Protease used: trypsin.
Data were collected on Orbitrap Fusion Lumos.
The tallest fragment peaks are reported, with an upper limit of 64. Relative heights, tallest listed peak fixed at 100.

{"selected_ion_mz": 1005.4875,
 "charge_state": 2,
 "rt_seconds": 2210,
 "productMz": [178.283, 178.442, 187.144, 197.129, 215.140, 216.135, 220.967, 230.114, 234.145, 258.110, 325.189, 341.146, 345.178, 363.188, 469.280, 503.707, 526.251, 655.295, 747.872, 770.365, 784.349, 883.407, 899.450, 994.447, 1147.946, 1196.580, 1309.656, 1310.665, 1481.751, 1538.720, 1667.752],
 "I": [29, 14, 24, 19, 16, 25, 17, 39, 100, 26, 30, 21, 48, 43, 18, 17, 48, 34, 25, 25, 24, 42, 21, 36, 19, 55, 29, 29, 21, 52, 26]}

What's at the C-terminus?
K = lysine.

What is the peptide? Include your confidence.
LTQEGGDLGKQVEEYESK [0.99]

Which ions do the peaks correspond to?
{"a2": 187.144, "b2-H2O": 197.129, "b2": 215.140, "y2-H2O": 216.135, "internal-TQ": 230.114, "y2": 234.145, "internal-QE": 258.110, "b3-H2O": 325.189, "y3-H2O": 345.178, "y3": 363.188, "y4": 526.251, "y5": 655.295, "y7": 883.407, "y8-NH3": 994.447, "y10": 1196.580, "y11": 1309.656, "y11+i": 1310.665, "y14": 1538.720}

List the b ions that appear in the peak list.
b2.

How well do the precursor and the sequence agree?
Against the calculated m/z of 1005.4867, the error is +0.8 ppm.

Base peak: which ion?
m/z 234.145 = y2; the last 2 residues (SK), charge 1+.

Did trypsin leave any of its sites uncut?
1, on the C-terminal side of K10.